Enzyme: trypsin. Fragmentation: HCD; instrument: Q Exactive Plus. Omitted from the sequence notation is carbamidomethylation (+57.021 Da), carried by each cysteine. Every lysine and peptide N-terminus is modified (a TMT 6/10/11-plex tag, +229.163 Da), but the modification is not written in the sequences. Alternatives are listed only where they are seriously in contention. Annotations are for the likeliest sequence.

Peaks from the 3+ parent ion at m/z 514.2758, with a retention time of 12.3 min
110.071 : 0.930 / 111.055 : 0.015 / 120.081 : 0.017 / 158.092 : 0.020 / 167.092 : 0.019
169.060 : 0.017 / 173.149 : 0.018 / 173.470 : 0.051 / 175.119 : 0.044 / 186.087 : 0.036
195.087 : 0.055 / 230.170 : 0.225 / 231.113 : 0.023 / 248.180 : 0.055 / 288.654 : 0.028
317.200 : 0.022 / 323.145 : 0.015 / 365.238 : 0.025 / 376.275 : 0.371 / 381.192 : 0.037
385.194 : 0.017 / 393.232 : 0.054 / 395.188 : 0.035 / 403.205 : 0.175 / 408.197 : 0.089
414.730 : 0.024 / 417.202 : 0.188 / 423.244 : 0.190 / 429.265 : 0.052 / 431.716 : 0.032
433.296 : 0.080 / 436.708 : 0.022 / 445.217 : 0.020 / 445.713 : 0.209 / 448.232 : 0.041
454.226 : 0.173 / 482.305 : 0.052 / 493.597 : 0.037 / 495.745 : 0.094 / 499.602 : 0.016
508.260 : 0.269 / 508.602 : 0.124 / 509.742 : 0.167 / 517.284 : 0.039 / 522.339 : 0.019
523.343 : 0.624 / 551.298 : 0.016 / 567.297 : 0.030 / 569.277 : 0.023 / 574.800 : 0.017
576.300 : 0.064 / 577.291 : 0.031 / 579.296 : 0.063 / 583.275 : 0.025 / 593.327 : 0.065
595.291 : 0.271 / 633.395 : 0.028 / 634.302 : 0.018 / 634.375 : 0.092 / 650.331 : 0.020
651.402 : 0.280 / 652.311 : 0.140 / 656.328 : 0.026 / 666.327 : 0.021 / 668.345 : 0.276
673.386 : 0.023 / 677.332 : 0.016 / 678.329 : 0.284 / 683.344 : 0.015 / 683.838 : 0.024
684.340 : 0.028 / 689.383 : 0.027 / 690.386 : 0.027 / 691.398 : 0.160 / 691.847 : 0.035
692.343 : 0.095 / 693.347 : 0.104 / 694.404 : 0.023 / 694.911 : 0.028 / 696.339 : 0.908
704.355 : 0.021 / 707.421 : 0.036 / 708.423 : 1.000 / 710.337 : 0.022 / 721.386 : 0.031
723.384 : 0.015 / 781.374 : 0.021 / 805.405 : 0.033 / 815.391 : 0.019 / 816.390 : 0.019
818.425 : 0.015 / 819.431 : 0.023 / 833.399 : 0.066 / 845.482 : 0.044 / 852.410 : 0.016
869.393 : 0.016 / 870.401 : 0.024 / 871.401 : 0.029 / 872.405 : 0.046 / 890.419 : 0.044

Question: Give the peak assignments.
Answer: 376.275 is y1; 523.343 is y2; 651.402 is y3; 708.423 is y4; 845.482 is y5; 423.244 is y5(2+); 517.284 is y7(2+); 574.800 is y8(2+); 393.232 is b1; 508.260 is b2; 595.291 is b3; 696.339 is b4; 833.399 is b5; 417.202 is b5(2+); 890.419 is b6; 445.713 is b6(2+); 509.742 is b7(2+); 583.275 is b8(2+); 633.395 is y3-H2O; 634.375 is y3-NH3; 691.398 is y4-NH3; 414.730 is y5-NH3(2+); 678.329 is b4-H2O; 815.391 is b5-H2O; 408.197 is b5-H2O(2+); 872.405 is b6-H2O; 436.708 is b6-H2O(2+); 365.238 is a1; 567.297 is a3; 668.345 is a4; 805.405 is a5; 508.602 is precursor-NH3(3+); 158.092 is int. GQ-CO; 167.092 is int. HG-CO; 186.087 is int. GQ; 195.087 is int. HG; 323.145 is int. HGQ; 110.071 is H immonium; 120.081 is F immonium; 230.170 is whole tag; 816.390 is b5-H2O+i

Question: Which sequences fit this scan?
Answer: YDSTHGQFK
Conf.: 99%
Not ruled out: none in contention

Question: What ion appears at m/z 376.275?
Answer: m/z 376.275 corresponds to y1, i.e. the last residue (K), charge 1+.

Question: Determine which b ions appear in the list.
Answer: b1, b2, b3, b4, b5, b6, b7 and b8.

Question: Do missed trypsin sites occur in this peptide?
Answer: None were missed.

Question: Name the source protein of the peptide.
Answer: Glyceraldehyde-3-phosphate dehydrogenase (CTHT_0004880, G0RXZ8, Chaetomium thermophilum), residues 48 to 56.